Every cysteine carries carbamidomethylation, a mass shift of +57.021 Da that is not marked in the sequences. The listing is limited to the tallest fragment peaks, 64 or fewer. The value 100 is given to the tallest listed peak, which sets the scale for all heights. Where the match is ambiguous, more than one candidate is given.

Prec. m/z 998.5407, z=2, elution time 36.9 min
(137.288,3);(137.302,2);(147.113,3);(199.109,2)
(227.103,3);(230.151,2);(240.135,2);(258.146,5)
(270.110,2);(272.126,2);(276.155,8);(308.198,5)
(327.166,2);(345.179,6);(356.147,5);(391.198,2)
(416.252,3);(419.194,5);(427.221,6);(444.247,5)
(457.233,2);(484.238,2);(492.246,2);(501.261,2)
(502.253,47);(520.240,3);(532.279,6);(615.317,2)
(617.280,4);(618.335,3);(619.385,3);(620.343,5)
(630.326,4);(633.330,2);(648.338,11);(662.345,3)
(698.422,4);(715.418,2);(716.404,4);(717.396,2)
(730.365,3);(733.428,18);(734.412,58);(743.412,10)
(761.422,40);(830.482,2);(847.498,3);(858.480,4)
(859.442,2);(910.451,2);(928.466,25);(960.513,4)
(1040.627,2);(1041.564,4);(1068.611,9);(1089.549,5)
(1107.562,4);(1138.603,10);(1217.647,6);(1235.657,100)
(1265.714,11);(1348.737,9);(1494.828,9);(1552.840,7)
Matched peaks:
147.113	y1
276.155	y2
502.253	y4
617.280	y5
730.365	y6
928.466	y8
1138.603	y10
1235.657	y11
618.335	y11++
1348.737	y12
1552.840	y14
230.151	b2
345.179	b3
444.247	b4
648.338	b6
761.422	b7
858.480	b8
1068.611	b10
1494.828	b14
258.146	y2-H2O
910.451	y8-H2O
1217.647	y11-H2O
327.166	b3-H2O
427.221	b4-NH3
484.238	b5-NH3
630.326	b6-H2O
743.412	b7-H2O
416.252	a4
620.343	a6
733.428	a7
830.482	a8
199.109	int. PT
227.103	int. PE
272.126	int. DVG
308.198	int. LPP
356.147	int. PEE
419.194	int. DVGF
619.385	int. PPLPTL
Top candidate: KTDVGFLPPLPTLDPEEK
Posterior probability: 99%
PTMs: none
Chemical formula: C92H146N20O29
Mass error: +5.2 ppm
Cleavages seen: 12 of 17
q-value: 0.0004
Neutral mass: 1995.067 Da

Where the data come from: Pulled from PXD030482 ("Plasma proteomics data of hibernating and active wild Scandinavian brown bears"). Biological source: Ursus arctos arctos. The digesting enzyme was trypsin. Instrument: Q Exactive HF; fragmentation: HCD.